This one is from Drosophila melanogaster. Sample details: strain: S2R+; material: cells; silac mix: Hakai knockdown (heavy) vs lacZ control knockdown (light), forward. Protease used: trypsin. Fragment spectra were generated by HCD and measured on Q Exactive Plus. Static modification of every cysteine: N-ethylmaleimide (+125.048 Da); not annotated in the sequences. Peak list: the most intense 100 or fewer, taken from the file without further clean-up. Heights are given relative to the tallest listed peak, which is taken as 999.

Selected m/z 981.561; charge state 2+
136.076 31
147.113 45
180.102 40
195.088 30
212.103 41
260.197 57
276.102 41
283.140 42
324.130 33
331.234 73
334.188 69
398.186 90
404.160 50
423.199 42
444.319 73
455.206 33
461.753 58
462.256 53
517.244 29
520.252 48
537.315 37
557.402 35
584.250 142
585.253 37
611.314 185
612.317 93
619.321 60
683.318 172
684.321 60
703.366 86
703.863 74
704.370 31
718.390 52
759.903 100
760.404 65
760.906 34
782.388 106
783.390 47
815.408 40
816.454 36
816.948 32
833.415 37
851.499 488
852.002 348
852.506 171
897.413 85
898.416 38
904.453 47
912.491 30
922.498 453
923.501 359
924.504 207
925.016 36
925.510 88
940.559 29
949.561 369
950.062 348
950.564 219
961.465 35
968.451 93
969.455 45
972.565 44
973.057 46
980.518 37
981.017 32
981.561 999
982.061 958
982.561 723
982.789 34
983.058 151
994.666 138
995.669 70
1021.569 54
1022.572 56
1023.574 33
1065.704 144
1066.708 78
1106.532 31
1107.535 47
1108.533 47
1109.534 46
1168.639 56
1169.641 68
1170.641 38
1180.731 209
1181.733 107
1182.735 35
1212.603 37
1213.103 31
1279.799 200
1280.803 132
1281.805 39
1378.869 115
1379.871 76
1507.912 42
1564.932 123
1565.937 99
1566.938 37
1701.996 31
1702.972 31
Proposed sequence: IM[Oxidation]HGEVVDAPVLQILAIK
Certainty: 99%
Bonds covered: 13 of 17 | Protein: Replication protein A 70 kDa DNA-binding subunit (RPA1, Q24492) | Residues: 14-31 | Precursor neutral mass: 1961.107 Da | Order taken from the database: I1-M2, P10-Q13
What each peak is: y1 = 147.113, y2 = 260.197, y3 = 331.234, y4 = 444.319, y5 = 557.402, y9 = 994.666, y10 = 1065.704, y11 = 1180.731, y12 = 1279.799, y13 = 1378.869, y14 = 1507.912, y15 = 1564.932, y16 = 1701.996, y16(2+) = 851.499, b3 = 398.186, b4 = 455.206, b5 = 584.250, b6 = 683.318, b7 = 782.388, b8 = 897.413, b9 = 968.451, b13(2+) = 703.366, b14(2+) = 759.903, b3-CH4SO = 334.188, b5-CH4SO = 520.252, b6-CH4SO = 619.321, b7-CH4SO = 718.390, b8-CH4SO = 833.415, b9-CH4SO = 904.453, precursor-CH4SO(2+) = 949.561, precursor(2+) = 981.561, HG internal = 195.088, HGE internal = 324.130, HGEV internal = 423.199, b5+i = 585.253, b6+i = 684.321, b13(2+)+i = 703.863, b13(2+)+2i = 704.370, b14(2+)+i = 760.404, b14(2+)+2i = 760.906, b7+i = 783.390, y16(2+)+i = 852.002, y16(2+)+2i = 852.506, b8+i = 898.416, precursor-CH4SO(2+)+i = 950.062, precursor-CH4SO(2+)+2i = 950.564, b9+i = 969.455, precursor(2+)+i = 982.061, precursor(2+)+2i = 982.561, precursor(2+)+3i = 983.058, y9+i = 995.669, y10+i = 1066.708, y11+i = 1181.733, y11+2i = 1182.735, y12+i = 1280.803, y12+2i = 1281.805, y13+i = 1379.871, y15+i = 1565.937, y15+2i = 1566.938